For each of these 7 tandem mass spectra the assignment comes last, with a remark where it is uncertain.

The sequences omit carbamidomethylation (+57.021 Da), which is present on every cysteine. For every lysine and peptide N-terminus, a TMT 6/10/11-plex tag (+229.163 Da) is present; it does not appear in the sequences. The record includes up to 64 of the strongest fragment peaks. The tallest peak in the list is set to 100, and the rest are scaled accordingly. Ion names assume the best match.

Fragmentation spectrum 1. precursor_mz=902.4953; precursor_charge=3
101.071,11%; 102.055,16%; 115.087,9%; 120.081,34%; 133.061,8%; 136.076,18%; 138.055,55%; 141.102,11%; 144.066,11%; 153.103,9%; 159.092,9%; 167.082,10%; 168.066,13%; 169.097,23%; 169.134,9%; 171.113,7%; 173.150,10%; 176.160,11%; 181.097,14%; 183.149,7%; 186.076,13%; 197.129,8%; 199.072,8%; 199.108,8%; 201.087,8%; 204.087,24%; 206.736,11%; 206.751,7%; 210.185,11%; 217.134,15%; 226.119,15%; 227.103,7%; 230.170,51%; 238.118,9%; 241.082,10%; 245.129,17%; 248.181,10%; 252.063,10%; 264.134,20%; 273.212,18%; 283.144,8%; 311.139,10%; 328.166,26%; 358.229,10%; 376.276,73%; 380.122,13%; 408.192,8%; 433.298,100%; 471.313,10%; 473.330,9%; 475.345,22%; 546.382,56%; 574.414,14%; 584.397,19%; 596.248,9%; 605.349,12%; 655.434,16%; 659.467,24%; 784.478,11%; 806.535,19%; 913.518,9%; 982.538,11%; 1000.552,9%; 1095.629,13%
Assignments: 433.298 -> y2, 376.276 -> y1, 546.382 -> y3, 230.170 -> whole tag, 120.081 -> F immonium, 659.467 -> y4, 584.397 -> b3, 806.535 -> y5, 136.076 -> Y immonium, 655.434 -> b4, 102.055 -> E immonium, 380.122 -> internal PTT(ph), 1095.629 -> b8-H2O, 101.071 -> Q immonium, 982.538 -> b7-H2O, 784.478 -> b5, 358.229 -> b1, 471.313 -> b2, 913.518 -> b6, 1000.552 -> b7, 408.192 -> internal PFY
Candidate sequences:
1. QLLAEESLPTT(ph)PFYFILGK (prob. 0.60)
2. QLLAEES(ph)LPTTPFYFILGK (prob. 0.15)
3. QLLAEESLPTTPFY(ph)FILGK (prob. 0.10)
4. QLLAEESLPT(ph)TPFYFILGK (prob. 0.10)
From protein: WD repeat-containing protein 75 (WDR75, Q8IWA0); Neutral mass: 2704.464 Da

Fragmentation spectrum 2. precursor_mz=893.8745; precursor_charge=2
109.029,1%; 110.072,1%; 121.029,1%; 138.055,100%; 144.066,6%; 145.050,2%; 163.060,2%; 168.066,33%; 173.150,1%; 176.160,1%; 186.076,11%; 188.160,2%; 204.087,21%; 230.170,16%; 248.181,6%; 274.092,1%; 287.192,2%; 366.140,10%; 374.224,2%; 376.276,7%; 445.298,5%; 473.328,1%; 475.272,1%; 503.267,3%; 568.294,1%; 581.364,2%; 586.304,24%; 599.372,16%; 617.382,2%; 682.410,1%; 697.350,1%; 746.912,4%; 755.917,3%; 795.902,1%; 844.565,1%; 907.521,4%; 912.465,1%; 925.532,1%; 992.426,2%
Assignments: 586.304 -> b4-H3PO4, 599.372 -> y4-H3PO4, 230.170 -> whole tag, 376.276 -> y1, 445.298 -> y2-H3PO4, 503.267 -> b3, 374.224 -> b2, 287.192 -> b1, 992.426 -> b8-H3PO4, 475.272 -> a3, 697.350 -> y4
Candidate sequences:
1. GSET(ph)PGAT(ph)PGS(ph)K (prob. 0.99)
Calculated mass: 1785.7394 Da; Mass error: -2.8 ppm; From protein: Splicing factor 3B subunit 1 (SF3B1, O75533); Neutral mass: 1785.734 Da

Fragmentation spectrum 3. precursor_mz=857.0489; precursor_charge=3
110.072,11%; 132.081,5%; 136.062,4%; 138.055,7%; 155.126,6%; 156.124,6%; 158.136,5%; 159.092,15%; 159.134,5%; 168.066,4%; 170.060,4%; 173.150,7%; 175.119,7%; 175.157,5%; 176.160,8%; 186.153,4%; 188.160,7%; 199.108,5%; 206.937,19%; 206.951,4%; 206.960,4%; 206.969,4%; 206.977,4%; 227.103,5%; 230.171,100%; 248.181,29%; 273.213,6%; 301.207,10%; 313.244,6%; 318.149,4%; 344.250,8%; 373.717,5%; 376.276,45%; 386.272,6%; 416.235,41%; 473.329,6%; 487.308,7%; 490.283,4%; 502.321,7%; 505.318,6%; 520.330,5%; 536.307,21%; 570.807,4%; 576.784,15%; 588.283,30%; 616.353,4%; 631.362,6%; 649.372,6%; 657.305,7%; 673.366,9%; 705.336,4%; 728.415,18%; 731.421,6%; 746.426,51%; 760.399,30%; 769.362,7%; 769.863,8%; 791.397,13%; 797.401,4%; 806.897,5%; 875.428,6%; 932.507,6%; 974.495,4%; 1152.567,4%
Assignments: 230.171 -> whole tag, 376.276 -> y1, 416.235 -> b2, 588.283 -> b4, 760.399 -> y4, 536.307 -> y2, 110.072 -> H immonium, 301.207 -> b1, 673.366 -> y3, 657.305 -> b5-H3PO4, 273.213 -> a1, 875.428 -> y5, 974.495 -> y6
Candidate sequences:
1. ADGDS(ph)KGS(ph)EEVDSHCK with an M+1 precursor (prob. 0.99)
Calculated mass: 2567.1221 Da; From protein: Ribosomal biogenesis protein LAS1L (LAS1L, Q9Y4W2); Neutral mass: 2568.125 Da (M+1 peak)

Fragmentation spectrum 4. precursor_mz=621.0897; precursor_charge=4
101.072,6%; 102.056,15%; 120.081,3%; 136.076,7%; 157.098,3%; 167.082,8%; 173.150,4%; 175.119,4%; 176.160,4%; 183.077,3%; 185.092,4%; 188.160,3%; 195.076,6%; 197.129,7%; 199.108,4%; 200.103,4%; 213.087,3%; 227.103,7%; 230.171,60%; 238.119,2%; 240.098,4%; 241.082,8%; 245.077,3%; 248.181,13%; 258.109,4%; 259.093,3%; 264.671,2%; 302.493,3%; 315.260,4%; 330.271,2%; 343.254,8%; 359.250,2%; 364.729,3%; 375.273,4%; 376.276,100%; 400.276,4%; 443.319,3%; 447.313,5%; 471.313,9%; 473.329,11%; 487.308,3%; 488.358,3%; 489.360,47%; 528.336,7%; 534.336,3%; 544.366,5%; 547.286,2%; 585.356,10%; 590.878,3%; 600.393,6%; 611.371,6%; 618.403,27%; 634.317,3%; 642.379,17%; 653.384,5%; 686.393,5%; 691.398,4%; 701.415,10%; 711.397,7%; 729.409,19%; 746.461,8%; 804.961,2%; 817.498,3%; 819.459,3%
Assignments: nothing assigned
Candidate sequences: none found
Neutral mass: 2480.330 Da

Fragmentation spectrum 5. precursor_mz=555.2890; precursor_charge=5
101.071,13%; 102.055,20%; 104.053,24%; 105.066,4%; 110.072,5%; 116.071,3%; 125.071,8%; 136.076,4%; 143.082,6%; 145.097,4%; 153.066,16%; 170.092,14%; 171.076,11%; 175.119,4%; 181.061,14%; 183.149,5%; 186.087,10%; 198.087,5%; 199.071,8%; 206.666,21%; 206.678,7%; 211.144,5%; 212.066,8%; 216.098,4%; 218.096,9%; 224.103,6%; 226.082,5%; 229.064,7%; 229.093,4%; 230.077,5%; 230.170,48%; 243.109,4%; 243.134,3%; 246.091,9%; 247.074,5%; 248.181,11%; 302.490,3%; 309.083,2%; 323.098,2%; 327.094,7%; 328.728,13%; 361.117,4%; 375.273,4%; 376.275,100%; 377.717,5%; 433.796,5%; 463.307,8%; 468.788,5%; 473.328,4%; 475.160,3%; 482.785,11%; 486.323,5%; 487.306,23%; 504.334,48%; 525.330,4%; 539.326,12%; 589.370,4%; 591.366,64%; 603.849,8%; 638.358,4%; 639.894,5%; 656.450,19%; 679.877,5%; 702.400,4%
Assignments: nothing assigned
Candidate sequences: unknown
Neutral mass: 2771.409 Da

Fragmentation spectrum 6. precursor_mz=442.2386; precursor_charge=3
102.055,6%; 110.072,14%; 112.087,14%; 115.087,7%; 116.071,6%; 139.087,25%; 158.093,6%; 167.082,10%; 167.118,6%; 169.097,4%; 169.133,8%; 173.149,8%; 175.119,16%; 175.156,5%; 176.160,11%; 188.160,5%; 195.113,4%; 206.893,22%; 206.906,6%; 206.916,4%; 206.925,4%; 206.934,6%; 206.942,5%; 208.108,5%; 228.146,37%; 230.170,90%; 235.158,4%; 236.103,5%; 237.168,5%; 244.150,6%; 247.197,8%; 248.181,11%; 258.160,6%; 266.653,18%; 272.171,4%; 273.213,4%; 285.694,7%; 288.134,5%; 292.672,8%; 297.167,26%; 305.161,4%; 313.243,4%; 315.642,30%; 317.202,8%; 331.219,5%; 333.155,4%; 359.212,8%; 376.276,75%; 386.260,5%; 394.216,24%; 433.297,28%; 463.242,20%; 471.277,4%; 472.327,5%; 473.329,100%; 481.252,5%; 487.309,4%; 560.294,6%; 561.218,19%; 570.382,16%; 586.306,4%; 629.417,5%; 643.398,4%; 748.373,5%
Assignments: 473.329 -> y2, 230.170 -> whole tag, 376.276 -> y1, 570.382 -> y3, 317.202 -> b1, 285.694 -> y3 2+, 560.294 -> b4-H3PO4, 237.168 -> y2 2+
Candidate sequences:
1. SSSS(ph)PPPK (prob. 0.60)
2. SS(ph)SSPPPK (prob. 0.15)
3. SSS(ph)SPPPK (prob. 0.10)
4. something else (prob. 0.15)
From protein: Serine/arginine repetitive matrix protein 2 (SRRM2, Q9UQ35); Neutral mass: 1323.694 Da

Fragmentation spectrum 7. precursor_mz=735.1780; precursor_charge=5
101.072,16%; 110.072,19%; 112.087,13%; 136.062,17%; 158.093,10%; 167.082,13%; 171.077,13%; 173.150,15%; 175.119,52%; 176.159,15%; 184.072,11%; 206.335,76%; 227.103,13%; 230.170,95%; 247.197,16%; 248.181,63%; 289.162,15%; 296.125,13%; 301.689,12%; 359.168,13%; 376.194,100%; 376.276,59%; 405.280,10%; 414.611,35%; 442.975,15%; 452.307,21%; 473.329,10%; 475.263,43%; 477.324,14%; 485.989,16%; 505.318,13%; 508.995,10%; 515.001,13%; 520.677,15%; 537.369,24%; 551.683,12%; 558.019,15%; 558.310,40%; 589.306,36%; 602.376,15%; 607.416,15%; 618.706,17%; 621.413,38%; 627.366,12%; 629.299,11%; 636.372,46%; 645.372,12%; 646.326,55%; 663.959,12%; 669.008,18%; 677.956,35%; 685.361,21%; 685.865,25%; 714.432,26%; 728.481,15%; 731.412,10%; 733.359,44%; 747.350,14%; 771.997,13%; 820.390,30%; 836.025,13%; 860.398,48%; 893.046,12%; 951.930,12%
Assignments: nothing assigned
Candidate sequences: no peptide assigned
Neutral mass: 3670.854 Da

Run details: The biological source of the sample is Homo sapiens. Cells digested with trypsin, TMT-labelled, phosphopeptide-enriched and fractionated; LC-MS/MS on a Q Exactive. The instrument in this experiment was Q Exactive.